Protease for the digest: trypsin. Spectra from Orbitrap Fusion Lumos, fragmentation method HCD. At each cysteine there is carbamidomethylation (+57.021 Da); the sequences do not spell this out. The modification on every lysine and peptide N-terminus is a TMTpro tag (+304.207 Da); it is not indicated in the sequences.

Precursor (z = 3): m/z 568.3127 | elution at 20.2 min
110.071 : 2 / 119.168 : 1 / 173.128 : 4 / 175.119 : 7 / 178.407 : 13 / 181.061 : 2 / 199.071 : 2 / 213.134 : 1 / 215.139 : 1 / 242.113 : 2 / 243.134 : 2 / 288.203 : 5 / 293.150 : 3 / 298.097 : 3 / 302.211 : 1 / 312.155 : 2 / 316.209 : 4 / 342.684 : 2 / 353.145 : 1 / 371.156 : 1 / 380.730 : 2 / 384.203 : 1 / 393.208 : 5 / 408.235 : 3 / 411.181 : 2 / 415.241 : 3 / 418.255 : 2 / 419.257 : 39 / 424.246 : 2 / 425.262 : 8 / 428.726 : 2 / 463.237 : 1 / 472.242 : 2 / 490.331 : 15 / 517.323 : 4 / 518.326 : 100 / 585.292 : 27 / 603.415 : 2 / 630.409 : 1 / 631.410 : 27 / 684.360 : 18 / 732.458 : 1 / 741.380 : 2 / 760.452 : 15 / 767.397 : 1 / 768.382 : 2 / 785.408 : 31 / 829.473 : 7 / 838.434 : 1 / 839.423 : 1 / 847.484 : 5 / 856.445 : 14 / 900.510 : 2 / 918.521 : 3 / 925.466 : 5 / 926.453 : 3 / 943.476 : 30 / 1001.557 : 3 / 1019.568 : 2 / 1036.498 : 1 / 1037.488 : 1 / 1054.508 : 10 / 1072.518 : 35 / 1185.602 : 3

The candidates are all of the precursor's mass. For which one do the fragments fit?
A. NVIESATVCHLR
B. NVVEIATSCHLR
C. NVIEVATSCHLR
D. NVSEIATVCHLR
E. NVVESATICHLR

Final answer: A, NVIESATVCHLR.

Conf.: 99%
Assignments:
* 175.119 = y1
* 288.203 = y2
* 425.262 = y3
* 213.134 = y3²⁺
* 585.292 = y4
* 293.150 = y4²⁺
* 684.360 = y5
* 342.684 = y5²⁺
* 785.408 = y6
* 393.208 = y6²⁺
* 856.445 = y7
* 428.726 = y7²⁺
* 943.476 = y8
* 472.242 = y8²⁺
* 1072.518 = y9
* 1185.602 = y10
* 419.257 = b1
* 518.326 = b2
* 631.410 = b3
* 760.452 = b4
* 847.484 = b5
* 918.521 = b6
* 1019.568 = b7
* 408.235 = y3-NH3
* 767.397 = y6-H2O
* 768.382 = y6-NH3
* 384.203 = y6-H2O²⁺
* 838.434 = y7-H2O
* 839.423 = y7-NH3
* 925.466 = y8-H2O
* 926.453 = y8-NH3
* 463.237 = y8-H2O²⁺
* 1054.508 = y9-H2O
* 829.473 = b5-H2O
* 900.510 = b6-H2O
* 1001.557 = b7-H2O
* 490.331 = a2
* 603.415 = a3
* 732.458 = a4
* 215.139 = internal-IE-CO
* 243.134 = internal-IE
* 298.097 = internal-CH
* 411.181 = internal-CHL
* 110.071 = immonium H